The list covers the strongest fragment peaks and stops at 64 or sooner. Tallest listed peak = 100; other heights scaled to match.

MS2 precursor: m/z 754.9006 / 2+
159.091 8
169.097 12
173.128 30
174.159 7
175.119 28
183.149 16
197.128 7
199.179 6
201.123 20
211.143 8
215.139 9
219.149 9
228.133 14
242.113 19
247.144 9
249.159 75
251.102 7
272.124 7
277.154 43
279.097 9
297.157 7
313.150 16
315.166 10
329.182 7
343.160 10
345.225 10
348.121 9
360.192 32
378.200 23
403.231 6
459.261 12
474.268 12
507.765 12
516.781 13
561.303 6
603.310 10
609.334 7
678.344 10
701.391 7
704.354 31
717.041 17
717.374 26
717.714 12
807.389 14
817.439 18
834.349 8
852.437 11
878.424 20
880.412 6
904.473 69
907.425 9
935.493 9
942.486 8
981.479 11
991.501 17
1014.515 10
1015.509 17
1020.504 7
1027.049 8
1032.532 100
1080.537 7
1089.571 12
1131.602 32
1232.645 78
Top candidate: YITVQSLTEEGLR
Probability: 0.99
Precursor mass error: -1.0 ppm; Explained intensity: 64%; Cleavages seen: 10 of 12; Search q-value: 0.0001; Observed mass: 1507.787 Da; Residues the ladder does not order: Y1-I2, G11-L12
Annotated peaks:
159.091 8 ?
169.097 12 ?
173.128 30 internal TV-CO
174.159 7 ?
175.119 28 y1
183.149 16 ?
197.128 7 internal IT-H2O
199.179 6 ?
201.123 20 internal TV
211.143 8 ?
215.139 9 internal IT
219.149 9 ?
228.133 14 internal VQ
242.113 19 ?
247.144 9 ?
249.159 75 a2
251.102 7 ?
272.124 7 ?
277.154 43 b2
279.097 9 ?
297.157 7 internal VQS-H2O
313.150 16 ?
315.166 10 internal VQS
329.182 7 internal TVQ
343.160 10 ?
345.225 10 y3
348.121 9 ?
360.192 32 b3-H2O
378.200 23 b3
403.231 6 ?
459.261 12 b4-H2O
474.268 12 y4
507.765 12 y9-H2O++
516.781 13 ?
561.303 6 ?
603.310 10 y5
609.334 7 ?
678.344 10 ?
701.391 7 ?
704.354 31 y6
717.041 17 ?
717.374 26 ?
717.714 12 ?
807.389 14 ?
817.439 18 y7
834.349 8 ?
852.437 11 ?
878.424 20 ?
880.412 6 ?
904.473 69 y8
907.425 9 ?
935.493 9 ?
942.486 8 ?
981.479 11 ?
991.501 17 ?
1014.515 10 y9-H2O
1015.509 17 y9-NH3
1020.504 7 ?
1027.049 8 ?
1032.532 100 y9
1080.537 7 ?
1089.571 12 ?
1131.602 32 y10
1232.645 78 y11

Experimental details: Organism(s): Nicotiana benthamiana. Protease for the digest: trypsin. The mass spectrometer used was Q Exactive, with HCD as the fragmentation method.